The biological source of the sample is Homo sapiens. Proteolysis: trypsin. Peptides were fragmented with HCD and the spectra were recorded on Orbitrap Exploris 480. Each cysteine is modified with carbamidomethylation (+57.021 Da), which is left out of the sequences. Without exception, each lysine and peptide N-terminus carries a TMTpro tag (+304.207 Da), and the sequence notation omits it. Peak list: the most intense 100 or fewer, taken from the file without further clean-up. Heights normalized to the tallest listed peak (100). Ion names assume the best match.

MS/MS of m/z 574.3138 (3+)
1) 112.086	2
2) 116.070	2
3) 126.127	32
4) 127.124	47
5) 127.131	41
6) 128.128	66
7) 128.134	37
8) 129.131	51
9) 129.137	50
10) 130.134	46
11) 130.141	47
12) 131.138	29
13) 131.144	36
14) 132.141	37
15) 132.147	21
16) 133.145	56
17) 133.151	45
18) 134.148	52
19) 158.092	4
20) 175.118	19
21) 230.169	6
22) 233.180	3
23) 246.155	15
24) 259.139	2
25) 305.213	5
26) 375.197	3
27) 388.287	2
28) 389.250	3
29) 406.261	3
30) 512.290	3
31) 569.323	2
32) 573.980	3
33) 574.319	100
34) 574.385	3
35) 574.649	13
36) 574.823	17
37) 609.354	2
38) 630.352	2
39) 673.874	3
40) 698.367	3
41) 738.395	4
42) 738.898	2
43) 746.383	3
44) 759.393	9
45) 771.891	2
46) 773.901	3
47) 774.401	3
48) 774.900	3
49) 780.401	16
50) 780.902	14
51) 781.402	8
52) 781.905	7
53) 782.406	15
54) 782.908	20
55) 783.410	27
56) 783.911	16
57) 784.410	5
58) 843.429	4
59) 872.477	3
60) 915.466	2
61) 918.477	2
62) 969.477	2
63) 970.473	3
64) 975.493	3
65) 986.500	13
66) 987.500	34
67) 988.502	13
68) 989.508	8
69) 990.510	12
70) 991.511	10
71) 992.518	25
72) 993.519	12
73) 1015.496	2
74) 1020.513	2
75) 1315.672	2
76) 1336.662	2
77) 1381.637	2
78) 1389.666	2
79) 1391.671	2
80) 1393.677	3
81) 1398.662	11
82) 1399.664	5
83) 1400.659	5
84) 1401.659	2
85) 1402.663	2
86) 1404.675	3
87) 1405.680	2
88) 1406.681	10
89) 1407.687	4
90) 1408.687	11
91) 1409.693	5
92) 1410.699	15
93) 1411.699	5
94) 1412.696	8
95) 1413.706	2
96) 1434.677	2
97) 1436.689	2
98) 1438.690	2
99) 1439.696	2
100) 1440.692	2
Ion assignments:
175.118	y1 +R
246.155	y2 +A
375.197	y3 +E
512.290	y6^2 +SKE
1315.672	y8 +YE
406.261	b1 +T
569.323	b2 +Y
698.367	b3 +E
609.354	b5^2 +SK
673.874	b6^2 +E
738.395	b7^2 +E
158.092	y1-NH3
574.319	precursor^3
112.086	imm(R-NH3)
305.213	tag ion
126.127	reporter ion
127.124	reporter ion
127.131	reporter ion
128.128	reporter ion
128.134	reporter ion
129.131	reporter ion
129.137	reporter ion
130.134	reporter ion
130.141	reporter ion
131.138	reporter ion
131.144	reporter ion
132.141	reporter ion
132.147	reporter ion
133.145	reporter ion
133.151	reporter ion
134.148	reporter ion
574.649	precursor^3 13C
738.898	b7^2 13C
Matches:
#1 TYESKEEAR (99%)
Modifications: only the fixed ones; Elemental formula: C62[13C]14H123N15[15N]4O25; Monoisotopic mass: 1719.9289 Da; Error: -5.4 ppm; Intensity explained: 66%; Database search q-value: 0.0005; Taxon: Homo sapiens; Observed mass: 1719.920 Da